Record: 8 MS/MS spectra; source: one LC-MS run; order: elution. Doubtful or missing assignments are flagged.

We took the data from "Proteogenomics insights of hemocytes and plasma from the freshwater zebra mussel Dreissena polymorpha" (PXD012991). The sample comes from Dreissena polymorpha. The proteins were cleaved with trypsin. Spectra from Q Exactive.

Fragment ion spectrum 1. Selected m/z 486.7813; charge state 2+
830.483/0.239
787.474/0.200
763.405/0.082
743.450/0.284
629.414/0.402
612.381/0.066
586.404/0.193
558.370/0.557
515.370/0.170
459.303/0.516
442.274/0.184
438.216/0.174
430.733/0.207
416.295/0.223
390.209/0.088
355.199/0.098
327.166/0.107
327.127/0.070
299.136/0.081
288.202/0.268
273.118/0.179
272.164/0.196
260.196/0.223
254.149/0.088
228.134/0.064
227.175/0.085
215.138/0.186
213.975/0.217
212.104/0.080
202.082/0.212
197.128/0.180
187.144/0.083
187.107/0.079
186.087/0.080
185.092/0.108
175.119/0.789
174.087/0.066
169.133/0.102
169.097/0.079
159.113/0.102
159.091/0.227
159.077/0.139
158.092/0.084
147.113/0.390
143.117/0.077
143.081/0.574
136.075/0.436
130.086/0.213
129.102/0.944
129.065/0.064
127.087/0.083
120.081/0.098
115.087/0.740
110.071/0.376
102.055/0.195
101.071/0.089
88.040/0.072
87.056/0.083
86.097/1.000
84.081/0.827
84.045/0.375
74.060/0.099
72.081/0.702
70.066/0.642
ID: AASNAVK[Carbamyl]IR 0.90
Monoisotopic mass: 971.5512 Da
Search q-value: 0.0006
Measured neutral mass: 971.548 Da
Interpreted peaks:
830.483/0.239 (y7)
787.474/0.200 (?)
763.405/0.082 (?)
743.450/0.284 (y6)
629.414/0.402 (y5)
612.381/0.066 (y5-NH3)
586.404/0.193 (?)
558.370/0.557 (y4)
515.370/0.170 (?)
459.303/0.516 (y3)
442.274/0.184 (y3-NH3)
438.216/0.174 (?)
430.733/0.207 (?)
416.295/0.223 (?)
390.209/0.088 (?)
355.199/0.098 (?)
327.166/0.107 (?)
327.127/0.070 (b4-NH3)
299.136/0.081 (?)
288.202/0.268 (y2)
273.118/0.179 (int. ASN)
272.164/0.196 (?)
260.196/0.223 (?)
254.149/0.088 (?)
228.134/0.064 (?)
227.175/0.085 (?)
215.138/0.186 (?)
213.975/0.217 (?)
212.104/0.080 (b3-H2O)
202.082/0.212 (int. SN)
197.128/0.180 (?)
187.144/0.083 (?)
187.107/0.079 (?)
186.087/0.080 (int. NA)
185.092/0.108 (?)
175.119/0.789 (y1)
174.087/0.066 (int. SN-CO)
169.133/0.102 (?)
169.097/0.079 (?)
159.113/0.102 (?)
159.091/0.227 (?)
159.077/0.139 (int. AS)
158.092/0.084 (y1-NH3)
147.113/0.390 (?)
143.117/0.077 (?)
143.081/0.574 (b2)
136.075/0.436 (?)
130.086/0.213 (?)
129.102/0.944 (?)
129.065/0.064 (?)
127.087/0.083 (?)
120.081/0.098 (?)
115.087/0.740 (a2)
110.071/0.376 (?)
102.055/0.195 (?)
101.071/0.089 (?)
88.040/0.072 (?)
87.056/0.083 (imm(N))
86.097/1.000 (imm(L/I))
84.081/0.827 (?)
84.045/0.375 (?)
74.060/0.099 (?)
72.081/0.702 (imm(V))
70.066/0.642 (?)

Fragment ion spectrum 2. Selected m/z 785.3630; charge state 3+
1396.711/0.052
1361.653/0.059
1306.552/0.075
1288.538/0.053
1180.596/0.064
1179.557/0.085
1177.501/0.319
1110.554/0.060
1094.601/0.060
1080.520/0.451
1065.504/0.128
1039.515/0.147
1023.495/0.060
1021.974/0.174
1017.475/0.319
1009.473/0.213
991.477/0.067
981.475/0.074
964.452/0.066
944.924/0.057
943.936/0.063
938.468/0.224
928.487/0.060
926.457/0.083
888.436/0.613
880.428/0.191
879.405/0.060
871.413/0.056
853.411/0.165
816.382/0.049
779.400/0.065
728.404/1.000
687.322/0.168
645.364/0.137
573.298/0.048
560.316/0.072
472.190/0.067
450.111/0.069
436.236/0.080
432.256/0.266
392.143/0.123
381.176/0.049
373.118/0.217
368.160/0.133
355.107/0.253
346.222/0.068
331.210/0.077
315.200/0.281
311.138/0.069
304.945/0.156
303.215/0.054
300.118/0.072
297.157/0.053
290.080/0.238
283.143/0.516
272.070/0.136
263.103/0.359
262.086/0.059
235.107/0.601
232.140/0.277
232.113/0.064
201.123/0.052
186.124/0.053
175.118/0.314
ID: FYGVEGTTHC[Carbamidomethyl]LC[Carbamidomethyl]GNALHSTTK isolated at M+1 0.90
Monoisotopic mass: 2352.0627 Da
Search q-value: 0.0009
Measured neutral mass: 2353.067 Da (M+1 peak)
Interpreted peaks:
1396.711/0.052 (?)
1361.653/0.059 (?)
1306.552/0.075 (?)
1288.538/0.053 (?)
1180.596/0.064 (?)
1179.557/0.085 (?)
1177.501/0.319 (?)
1110.554/0.060 (?)
1094.601/0.060 (?)
1080.520/0.451 (?)
1065.504/0.128 (?)
1039.515/0.147 (?)
1023.495/0.060 (?)
1021.974/0.174 (y19^2+)
1017.475/0.319 (?)
1009.473/0.213 (?)
991.477/0.067 (?)
981.475/0.074 (?)
964.452/0.066 (?)
944.924/0.057 (?)
943.936/0.063 (y17^2+)
938.468/0.224 (?)
928.487/0.060 (y9)
926.457/0.083 (?)
888.436/0.613 (?)
880.428/0.191 (?)
879.405/0.060 (y16^2+)
871.413/0.056 (?)
853.411/0.165 (?)
816.382/0.049 (?)
779.400/0.065 (?)
728.404/1.000 (?)
687.322/0.168 (?)
645.364/0.137 (?)
573.298/0.048 (y5)
560.316/0.072 (?)
472.190/0.067 (?)
450.111/0.069 (?)
436.236/0.080 (y4)
432.256/0.266 (?)
392.143/0.123 (?)
381.176/0.049 (?)
373.118/0.217 (?)
368.160/0.133 (b3)
355.107/0.253 (?)
346.222/0.068 (?)
331.210/0.077 (?)
315.200/0.281 (?)
311.138/0.069 (b2)
304.945/0.156 (?)
303.215/0.054 (?)
300.118/0.072 (?)
297.157/0.053 (?)
290.080/0.238 (?)
283.143/0.516 (a2)
272.070/0.136 (?)
263.103/0.359 (?)
262.086/0.059 (?)
235.107/0.601 (?)
232.140/0.277 (?)
232.113/0.064 (?)
201.123/0.052 (?)
186.124/0.053 (?)
175.118/0.314 (?)

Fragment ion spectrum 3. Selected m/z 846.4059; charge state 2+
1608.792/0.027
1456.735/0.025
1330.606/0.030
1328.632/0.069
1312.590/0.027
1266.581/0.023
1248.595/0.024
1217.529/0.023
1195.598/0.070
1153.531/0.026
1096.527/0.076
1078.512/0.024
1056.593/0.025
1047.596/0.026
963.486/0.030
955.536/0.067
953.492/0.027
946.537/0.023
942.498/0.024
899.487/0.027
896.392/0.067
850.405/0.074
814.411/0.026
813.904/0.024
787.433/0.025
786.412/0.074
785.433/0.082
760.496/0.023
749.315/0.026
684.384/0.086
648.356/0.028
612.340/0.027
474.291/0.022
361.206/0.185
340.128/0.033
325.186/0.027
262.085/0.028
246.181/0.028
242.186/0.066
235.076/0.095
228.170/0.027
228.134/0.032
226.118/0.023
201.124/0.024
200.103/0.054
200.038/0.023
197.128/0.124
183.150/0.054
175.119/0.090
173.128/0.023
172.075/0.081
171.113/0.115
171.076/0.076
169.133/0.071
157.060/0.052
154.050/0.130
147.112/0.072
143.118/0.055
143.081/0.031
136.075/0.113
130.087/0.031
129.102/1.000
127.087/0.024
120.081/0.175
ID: SM[Oxidation]KGEAEFFSSIKVD isolated at M+1 0.99
Monoisotopic mass: 1689.7920 Da
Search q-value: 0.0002
Measured neutral mass: 1690.797 Da (M+1 peak)
Interpreted peaks:
1608.792/0.027 (?)
1456.735/0.025 (y13)
1330.606/0.030 (b12)
1328.632/0.069 (y12)
1312.590/0.027 (b12-H2O)
1266.581/0.023 (?)
1248.595/0.024 (?)
1217.529/0.023 (b11)
1195.598/0.070 (?)
1153.531/0.026 (?)
1096.527/0.076 (?)
1078.512/0.024 (?)
1056.593/0.025 (?)
1047.596/0.026 (?)
963.486/0.030 (?)
955.536/0.067 (?)
953.492/0.027 (?)
946.537/0.023 (?)
942.498/0.024 (y8)
899.487/0.027 (?)
896.392/0.067 (b8)
850.405/0.074 (?)
814.411/0.026 (prec-CH4SO^2+ M+1)
813.904/0.024 (prec-CH4SO^2+)
787.433/0.025 (?)
786.412/0.074 (?)
785.433/0.082 (?)
760.496/0.023 (?)
749.315/0.026 (b7)
684.384/0.086 (?)
648.356/0.028 (y6)
612.340/0.027 (?)
474.291/0.022 (y4)
361.206/0.185 (y3)
340.128/0.033 (?)
325.186/0.027 (?)
262.085/0.028 (?)
246.181/0.028 (?)
242.186/0.066 (?)
235.076/0.095 (b2)
228.170/0.027 (?)
228.134/0.032 (?)
226.118/0.023 (?)
201.124/0.024 (?)
200.103/0.054 (?)
200.038/0.023 (?)
197.128/0.124 (?)
183.150/0.054 (?)
175.119/0.090 (?)
173.128/0.023 (?)
172.075/0.081 (?)
171.113/0.115 (?)
171.076/0.076 (b2-CH4SO)
169.133/0.071 (?)
157.060/0.052 (?)
154.050/0.130 (?)
147.112/0.072 (?)
143.118/0.055 (?)
143.081/0.031 (?)
136.075/0.113 (?)
130.087/0.031 (?)
129.102/1.000 (?)
127.087/0.024 (?)
120.081/0.175 (imm(F))

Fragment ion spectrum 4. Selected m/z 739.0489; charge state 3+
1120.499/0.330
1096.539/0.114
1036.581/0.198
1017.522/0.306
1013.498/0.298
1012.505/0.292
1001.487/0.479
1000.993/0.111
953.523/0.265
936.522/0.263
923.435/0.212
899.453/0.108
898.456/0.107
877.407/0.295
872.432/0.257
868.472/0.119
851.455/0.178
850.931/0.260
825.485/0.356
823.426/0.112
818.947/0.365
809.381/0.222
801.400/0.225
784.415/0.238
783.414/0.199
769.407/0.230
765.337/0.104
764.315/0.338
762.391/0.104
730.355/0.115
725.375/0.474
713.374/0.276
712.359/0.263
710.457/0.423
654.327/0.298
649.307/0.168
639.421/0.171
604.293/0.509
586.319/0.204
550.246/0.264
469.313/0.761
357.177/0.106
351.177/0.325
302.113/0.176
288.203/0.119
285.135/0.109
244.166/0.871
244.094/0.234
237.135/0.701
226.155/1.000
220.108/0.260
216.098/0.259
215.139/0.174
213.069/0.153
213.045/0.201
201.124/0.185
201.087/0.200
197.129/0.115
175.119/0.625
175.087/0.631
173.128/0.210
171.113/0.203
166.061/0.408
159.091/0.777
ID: VHNVGFAFELM[Oxidation]QDAGLPKPK isolated at M+1 0.90; alternatively VHNVGFAFELM[Oxidation]Q[Deamidated]DAGLPKPK 0.10
The 1 Da shift has two readings: isotope or deamidation.
Monoisotopic mass: 2213.1303 Da
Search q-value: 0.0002
Measured neutral mass: 2214.125 Da (M+1 peak)
Interpreted peaks (best match):
1120.499/0.330 (?)
1096.539/0.114 (?)
1036.581/0.198 (y10-CH4SO)
1017.522/0.306 (?)
1013.498/0.298 (?)
1012.505/0.292 (?)
1001.487/0.479 (b9)
1000.993/0.111 (?)
953.523/0.265 (?)
936.522/0.263 (y9-NH3)
923.435/0.212 (?)
899.453/0.108 (?)
898.456/0.107 (?)
877.407/0.295 (?)
872.432/0.257 (?)
868.472/0.119 (?)
851.455/0.178 (?)
850.931/0.260 (?)
825.485/0.356 (y8)
823.426/0.112 (?)
818.947/0.365 (?)
809.381/0.222 (?)
801.400/0.225 (?)
784.415/0.238 (?)
783.414/0.199 (?)
769.407/0.230 (?)
765.337/0.104 (?)
764.315/0.338 (?)
762.391/0.104 (?)
730.355/0.115 (?)
725.375/0.474 (b7)
713.374/0.276 (?)
712.359/0.263 (?)
710.457/0.423 (y7)
654.327/0.298 (?)
649.307/0.168 (?)
639.421/0.171 (y6)
604.293/0.509 (?)
586.319/0.204 (?)
550.246/0.264 (?)
469.313/0.761 (y4)
357.177/0.106 (int. DAGL)
351.177/0.325 (b3)
302.113/0.176 (?)
288.203/0.119 (?)
285.135/0.109 (?)
244.166/0.871 (y2)
244.094/0.234 (int. DAG)
237.135/0.701 (b2)
226.155/1.000 (y2-H2O)
220.108/0.260 (?)
216.098/0.259 (?)
215.139/0.174 (?)
213.069/0.153 (?)
213.045/0.201 (?)
201.124/0.185 (?)
201.087/0.200 (?)
197.129/0.115 (?)
175.119/0.625 (?)
175.087/0.631 (?)
173.128/0.210 (?)
171.113/0.203 (?)
166.061/0.408 (?)
159.091/0.777 (?)

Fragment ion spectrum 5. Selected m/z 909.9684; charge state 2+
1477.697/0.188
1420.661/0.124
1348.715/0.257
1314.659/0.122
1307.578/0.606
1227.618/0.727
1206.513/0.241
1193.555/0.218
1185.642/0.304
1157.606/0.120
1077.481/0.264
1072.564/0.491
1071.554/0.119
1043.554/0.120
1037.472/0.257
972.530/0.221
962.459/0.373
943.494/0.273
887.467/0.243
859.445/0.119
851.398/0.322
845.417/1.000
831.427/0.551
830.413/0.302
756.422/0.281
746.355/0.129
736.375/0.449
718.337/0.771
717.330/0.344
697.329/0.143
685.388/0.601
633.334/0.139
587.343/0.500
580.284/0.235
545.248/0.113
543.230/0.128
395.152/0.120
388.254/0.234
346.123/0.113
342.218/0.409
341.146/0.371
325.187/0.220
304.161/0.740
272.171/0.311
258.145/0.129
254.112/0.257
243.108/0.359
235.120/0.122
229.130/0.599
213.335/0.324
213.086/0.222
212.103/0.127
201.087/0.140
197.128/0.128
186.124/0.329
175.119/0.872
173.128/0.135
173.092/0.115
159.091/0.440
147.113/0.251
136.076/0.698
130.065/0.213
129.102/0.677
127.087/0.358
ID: none found
Measured neutral mass: 1817.922 Da

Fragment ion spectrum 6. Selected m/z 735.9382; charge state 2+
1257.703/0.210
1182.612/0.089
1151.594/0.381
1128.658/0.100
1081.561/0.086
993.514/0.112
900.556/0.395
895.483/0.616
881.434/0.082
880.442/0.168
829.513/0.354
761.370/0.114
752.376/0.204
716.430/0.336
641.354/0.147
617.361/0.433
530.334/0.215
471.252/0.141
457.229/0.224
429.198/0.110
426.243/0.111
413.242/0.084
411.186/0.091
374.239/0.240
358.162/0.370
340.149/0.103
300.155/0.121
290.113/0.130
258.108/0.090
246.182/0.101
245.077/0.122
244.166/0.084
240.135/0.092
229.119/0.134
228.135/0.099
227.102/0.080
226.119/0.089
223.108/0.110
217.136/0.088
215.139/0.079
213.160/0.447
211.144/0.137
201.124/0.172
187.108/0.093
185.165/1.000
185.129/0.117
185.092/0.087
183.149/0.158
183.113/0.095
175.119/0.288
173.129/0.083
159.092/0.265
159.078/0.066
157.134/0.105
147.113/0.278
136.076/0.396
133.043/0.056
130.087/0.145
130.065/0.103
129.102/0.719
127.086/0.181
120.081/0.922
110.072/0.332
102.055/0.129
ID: VIEDLALVSGVGAVK isolated at M+1 0.99
Monoisotopic mass: 1468.8501 Da
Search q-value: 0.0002
Measured neutral mass: 1469.862 Da (M+1 peak)
Interpreted peaks:
1257.703/0.210 (y13)
1182.612/0.089 (?)
1151.594/0.381 (?)
1128.658/0.100 (y12)
1081.561/0.086 (?)
993.514/0.112 (?)
900.556/0.395 (y10)
895.483/0.616 (?)
881.434/0.082 (?)
880.442/0.168 (?)
829.513/0.354 (y9)
761.370/0.114 (?)
752.376/0.204 (?)
716.430/0.336 (y8)
641.354/0.147 (b6)
617.361/0.433 (y7)
530.334/0.215 (y6)
471.252/0.141 (?)
457.229/0.224 (b4)
429.198/0.110 (int. EDLA)
426.243/0.111 (?)
413.242/0.084 (int. DLAL)
411.186/0.091 (?)
374.239/0.240 (y4)
358.162/0.370 (int. IED)
340.149/0.103 (int. IED-H2O)
300.155/0.121 (int. DLA)
290.113/0.130 (?)
258.108/0.090 (?)
246.182/0.101 (y2)
245.077/0.122 (?)
244.166/0.084 (?)
240.135/0.092 (?)
229.119/0.134 (?)
228.135/0.099 (int. VGA)
227.102/0.080 (?)
226.119/0.089 (?)
223.108/0.110 (?)
217.136/0.088 (?)
215.139/0.079 (?)
213.160/0.447 (b2)
211.144/0.137 (?)
201.124/0.172 (?)
187.108/0.093 (?)
185.165/1.000 (a2)
185.129/0.117 (?)
185.092/0.087 (?)
183.149/0.158 (?)
183.113/0.095 (?)
175.119/0.288 (?)
173.129/0.083 (?)
159.092/0.265 (?)
159.078/0.066 (?)
157.134/0.105 (?)
147.113/0.278 (y1)
136.076/0.396 (?)
133.043/0.056 (?)
130.087/0.145 (y1-NH3)
130.065/0.103 (?)
129.102/0.719 (y1-H2O)
127.086/0.181 (?)
120.081/0.922 (?)
110.072/0.332 (?)
102.055/0.129 (imm(E))

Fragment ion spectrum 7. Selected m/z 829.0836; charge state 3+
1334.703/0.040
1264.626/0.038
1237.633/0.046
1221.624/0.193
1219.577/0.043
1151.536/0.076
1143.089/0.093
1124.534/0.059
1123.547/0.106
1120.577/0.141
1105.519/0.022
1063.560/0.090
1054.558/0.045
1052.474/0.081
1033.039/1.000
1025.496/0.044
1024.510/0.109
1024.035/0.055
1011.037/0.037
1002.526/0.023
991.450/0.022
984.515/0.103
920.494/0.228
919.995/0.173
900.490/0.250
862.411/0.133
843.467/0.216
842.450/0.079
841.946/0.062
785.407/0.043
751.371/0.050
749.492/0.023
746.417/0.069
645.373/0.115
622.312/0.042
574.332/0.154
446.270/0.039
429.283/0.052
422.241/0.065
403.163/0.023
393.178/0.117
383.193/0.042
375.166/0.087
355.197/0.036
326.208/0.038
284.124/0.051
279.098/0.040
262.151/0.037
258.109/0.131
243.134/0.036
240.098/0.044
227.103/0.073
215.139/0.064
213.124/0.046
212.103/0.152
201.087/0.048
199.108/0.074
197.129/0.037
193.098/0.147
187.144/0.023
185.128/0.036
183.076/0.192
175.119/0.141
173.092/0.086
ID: unknown
Measured neutral mass: 2484.229 Da

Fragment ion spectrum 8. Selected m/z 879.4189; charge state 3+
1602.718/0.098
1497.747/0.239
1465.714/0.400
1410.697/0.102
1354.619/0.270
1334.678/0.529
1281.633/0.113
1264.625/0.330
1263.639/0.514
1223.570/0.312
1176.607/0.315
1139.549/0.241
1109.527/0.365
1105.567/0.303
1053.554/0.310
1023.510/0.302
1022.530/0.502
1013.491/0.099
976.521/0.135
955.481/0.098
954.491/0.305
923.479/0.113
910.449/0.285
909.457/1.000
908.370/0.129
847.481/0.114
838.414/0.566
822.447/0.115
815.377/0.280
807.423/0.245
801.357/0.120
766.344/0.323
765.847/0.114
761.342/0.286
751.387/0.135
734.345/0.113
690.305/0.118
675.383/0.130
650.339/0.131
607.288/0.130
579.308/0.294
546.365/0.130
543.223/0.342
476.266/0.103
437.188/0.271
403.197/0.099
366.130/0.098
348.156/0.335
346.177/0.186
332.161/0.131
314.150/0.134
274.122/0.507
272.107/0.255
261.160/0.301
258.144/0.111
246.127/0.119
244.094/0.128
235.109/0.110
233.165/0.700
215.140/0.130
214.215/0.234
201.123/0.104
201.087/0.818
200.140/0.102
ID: AEFLEDVDSYMASAEETAESALKK isolated at M+2 0.90
Monoisotopic mass: 2633.2054 Da
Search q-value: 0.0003
Measured neutral mass: 2635.235 Da (M+2 peak)
Interpreted peaks:
1602.718/0.098 (?)
1497.747/0.239 (?)
1465.714/0.400 (y14)
1410.697/0.102 (?)
1354.619/0.270 (?)
1334.678/0.529 (y13)
1281.633/0.113 (?)
1264.625/0.330 (?)
1263.639/0.514 (y12)
1223.570/0.312 (?)
1176.607/0.315 (y11)
1139.549/0.241 (?)
1109.527/0.365 (?)
1105.567/0.303 (y10)
1053.554/0.310 (?)
1023.510/0.302 (?)
1022.530/0.502 (?)
1013.491/0.099 (?)
976.521/0.135 (y9)
955.481/0.098 (?)
954.491/0.305 (?)
923.479/0.113 (?)
910.449/0.285 (?)
909.457/1.000 (?)
908.370/0.129 (?)
847.481/0.114 (y8)
838.414/0.566 (?)
822.447/0.115 (?)
815.377/0.280 (?)
807.423/0.245 (?)
801.357/0.120 (?)
766.344/0.323 (?)
765.847/0.114 (?)
761.342/0.286 (?)
751.387/0.135 (?)
734.345/0.113 (?)
690.305/0.118 (?)
675.383/0.130 (?)
650.339/0.131 (?)
607.288/0.130 (?)
579.308/0.294 (?)
546.365/0.130 (y5)
543.223/0.342 (?)
476.266/0.103 (?)
437.188/0.271 (?)
403.197/0.099 (?)
366.130/0.098 (int. DSY)
348.156/0.335 (b3)
346.177/0.186 (?)
332.161/0.131 (?)
314.150/0.134 (?)
274.122/0.507 (?)
272.107/0.255 (?)
261.160/0.301 (?)
258.144/0.111 (?)
246.127/0.119 (?)
244.094/0.128 (?)
235.109/0.110 (?)
233.165/0.700 (?)
215.140/0.130 (?)
214.215/0.234 (?)
201.123/0.104 (?)
201.087/0.818 (b2)
200.140/0.102 (?)
Likely interfering peptide: LC[Carbamidomethyl]YVALDFDQEMQIASTSSSLEK, charge 3, m/z 879.08; its peaks: 274.12: b2; 476.27: y4; 607.29: b5; 838.41: y8; 1022.53: y10; 1281.63: y12